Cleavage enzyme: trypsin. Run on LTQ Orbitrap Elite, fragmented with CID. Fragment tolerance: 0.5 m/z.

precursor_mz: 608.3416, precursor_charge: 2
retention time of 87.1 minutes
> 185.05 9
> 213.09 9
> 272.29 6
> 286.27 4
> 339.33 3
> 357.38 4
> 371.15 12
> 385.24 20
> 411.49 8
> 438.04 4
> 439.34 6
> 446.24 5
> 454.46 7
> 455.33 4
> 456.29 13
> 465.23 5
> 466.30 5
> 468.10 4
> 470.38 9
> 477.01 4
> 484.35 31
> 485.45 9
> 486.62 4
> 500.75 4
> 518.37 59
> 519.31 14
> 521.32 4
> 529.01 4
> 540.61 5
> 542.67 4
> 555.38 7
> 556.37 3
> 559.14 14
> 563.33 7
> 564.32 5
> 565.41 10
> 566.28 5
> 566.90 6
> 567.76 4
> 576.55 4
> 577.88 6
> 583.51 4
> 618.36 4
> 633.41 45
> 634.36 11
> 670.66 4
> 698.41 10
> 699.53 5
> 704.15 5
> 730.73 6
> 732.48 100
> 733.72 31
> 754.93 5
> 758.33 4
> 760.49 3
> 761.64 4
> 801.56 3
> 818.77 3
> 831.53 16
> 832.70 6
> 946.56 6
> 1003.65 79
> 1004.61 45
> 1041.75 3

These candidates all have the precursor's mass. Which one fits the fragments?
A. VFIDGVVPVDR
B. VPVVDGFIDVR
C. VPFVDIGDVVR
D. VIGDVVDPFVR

D
Matched fragment ions of the b and y series: 6 for A, 4 for B, 2 for C and 13 for D.

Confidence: 99%
Fragment matches: 518.37 (y4), 633.41 (y5), 732.48 (y6), 831.53 (y7), 946.56 (y8), 1003.65 (y9), 559.14 (y10++), 213.09 (b2), 385.24 (b4), 484.35 (b5), 583.51 (b6), 698.41 (b7), 1041.75 (b10), 565.41 (b6-H2O), 456.29 (a5), 555.38 (a6), 485.45 (b5 13C), 519.31 (y4 13C), 566.28 (b6-H2O 13C), 634.36 (y5 13C), 699.53 (b7 13C), 832.70 (y7 13C), 1004.61 (y9 13C)